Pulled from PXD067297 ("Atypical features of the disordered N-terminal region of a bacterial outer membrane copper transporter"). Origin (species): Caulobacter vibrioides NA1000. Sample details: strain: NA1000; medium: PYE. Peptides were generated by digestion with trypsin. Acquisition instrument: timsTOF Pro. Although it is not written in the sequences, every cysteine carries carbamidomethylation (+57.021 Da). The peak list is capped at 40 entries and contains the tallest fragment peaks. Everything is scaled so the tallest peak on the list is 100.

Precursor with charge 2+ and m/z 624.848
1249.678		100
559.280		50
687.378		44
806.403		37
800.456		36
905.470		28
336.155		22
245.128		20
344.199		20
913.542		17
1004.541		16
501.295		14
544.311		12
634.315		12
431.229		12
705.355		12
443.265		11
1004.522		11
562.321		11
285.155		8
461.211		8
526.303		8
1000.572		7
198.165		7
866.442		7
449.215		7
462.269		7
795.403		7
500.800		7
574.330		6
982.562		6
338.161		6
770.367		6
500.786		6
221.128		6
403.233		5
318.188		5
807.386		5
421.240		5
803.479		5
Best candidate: TFSIIKPDATR (99%)
Modified residues: none
Calculated mass: 1247.6874 Da
Share of listed intensity explained: 41%
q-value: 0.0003
Interpreted peaks: 559.280 is y(5), 687.378 is y(6), 344.199 is y(6)^2+, 800.456 is y(7), 913.542 is y(8), 1000.572 is y(9), 500.800 is y(9)^2+, 574.330 is y(10)^2+, 336.155 is b(3), 562.321 is b(5), 982.562 is y(9)-H2O, 431.229 is b(4)-H2O, 544.311 is b(5)-H2O, 221.128 is a(2)